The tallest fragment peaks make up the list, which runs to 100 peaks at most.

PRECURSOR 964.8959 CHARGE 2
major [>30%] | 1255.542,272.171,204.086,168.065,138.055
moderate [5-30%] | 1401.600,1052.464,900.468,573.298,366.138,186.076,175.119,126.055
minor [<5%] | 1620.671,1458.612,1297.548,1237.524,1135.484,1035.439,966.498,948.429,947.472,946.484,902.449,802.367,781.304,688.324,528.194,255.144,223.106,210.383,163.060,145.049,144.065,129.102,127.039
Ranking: {"SYN[Glycan:HexNAc2Hex2Fuc1]DSVDPR": "90%"}
Modifications: an N-glycan of composition HexNAc2Hex2Fuc1 on N3
Chemical formula: C77H121N15O42
Calculated monoisotopic mass: 1927.7794 Da
Backbone bonds with an ion: 5 of 8
Source protein: Myeloperoxidase (MPO, P05164)
Protein positions: 481-489
Protein's organism: Homo sapiens
Neutral mass: 1927.777 Da
Residues whose order the peaks leave open: S1-Y2, S5-D7
Interpreted peaks: 138.055 [ox HexNAc fragment], 144.065 [ox HexNAc fragment], 168.065 [ox HexNAc-2H2O], 175.119 [y1], 186.076 [ox HexNAc-H2O], 204.086 [ox HexNAc], 223.106 [a2], 255.144 [y2-NH3], 272.171 [y2], 366.138 [ox HexHexNAc], 528.194 [ox Hex2HexNAc], 573.298 [y5], 688.324 [y6], 781.304 [b7], 802.367 [y7], 1052.464 [Y0], 1255.542 [Y1], 1401.600 [Y1+Fuc], 1458.612 [Y2], 1620.671 [Y3]

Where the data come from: This sample is of Homo sapiens origin. The sample was digested using trypsin. The instrument in this experiment was Q Exactive HF.